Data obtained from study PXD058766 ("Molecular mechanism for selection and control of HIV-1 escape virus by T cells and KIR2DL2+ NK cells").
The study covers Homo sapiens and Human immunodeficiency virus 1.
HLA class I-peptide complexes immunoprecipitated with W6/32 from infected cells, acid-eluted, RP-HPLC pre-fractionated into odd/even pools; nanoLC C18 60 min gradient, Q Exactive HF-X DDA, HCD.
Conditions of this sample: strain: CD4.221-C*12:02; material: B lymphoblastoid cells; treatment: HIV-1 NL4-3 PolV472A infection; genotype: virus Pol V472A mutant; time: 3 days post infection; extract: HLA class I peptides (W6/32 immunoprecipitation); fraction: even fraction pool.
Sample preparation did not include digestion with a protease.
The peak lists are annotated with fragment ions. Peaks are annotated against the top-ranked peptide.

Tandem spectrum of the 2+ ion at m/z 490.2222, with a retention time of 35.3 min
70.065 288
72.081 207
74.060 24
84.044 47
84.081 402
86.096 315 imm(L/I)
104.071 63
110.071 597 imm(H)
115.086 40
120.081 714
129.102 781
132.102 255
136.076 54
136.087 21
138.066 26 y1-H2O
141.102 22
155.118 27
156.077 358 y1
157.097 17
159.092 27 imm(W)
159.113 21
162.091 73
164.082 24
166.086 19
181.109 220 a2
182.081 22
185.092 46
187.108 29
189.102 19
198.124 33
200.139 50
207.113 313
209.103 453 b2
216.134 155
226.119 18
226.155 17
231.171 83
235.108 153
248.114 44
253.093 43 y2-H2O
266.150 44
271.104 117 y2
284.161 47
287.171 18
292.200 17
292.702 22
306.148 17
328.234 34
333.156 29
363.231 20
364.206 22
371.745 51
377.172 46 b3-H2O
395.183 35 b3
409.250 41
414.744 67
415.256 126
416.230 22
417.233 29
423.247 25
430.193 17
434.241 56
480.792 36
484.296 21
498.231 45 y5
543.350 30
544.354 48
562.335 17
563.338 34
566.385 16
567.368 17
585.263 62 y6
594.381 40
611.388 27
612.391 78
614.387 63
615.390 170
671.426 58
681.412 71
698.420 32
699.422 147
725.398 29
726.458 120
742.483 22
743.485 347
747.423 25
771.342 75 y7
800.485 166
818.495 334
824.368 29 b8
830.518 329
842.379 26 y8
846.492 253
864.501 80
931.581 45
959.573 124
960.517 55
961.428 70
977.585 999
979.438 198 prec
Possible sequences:
- HAWSGGLDH [0.99]
Elemental formula: C43H58N14O13
Calculated mass: 978.4308 Da
Precursor mass error: -0.9 ppm
Backbone bonds with an ion: 6 of 8
From protein: Mitotic checkpoint protein BUB3 (BUB3, O43684)
Organism: Homo sapiens
Order taken from the database: G5-L7
Probably co-isolated: FSKAKPSVL [z=2] - y1 132.102, y2 231.171, b2 235.108, y4 415.256, b4 434.241, y5 543.350, b5 562.335, y6 614.387, y7 742.483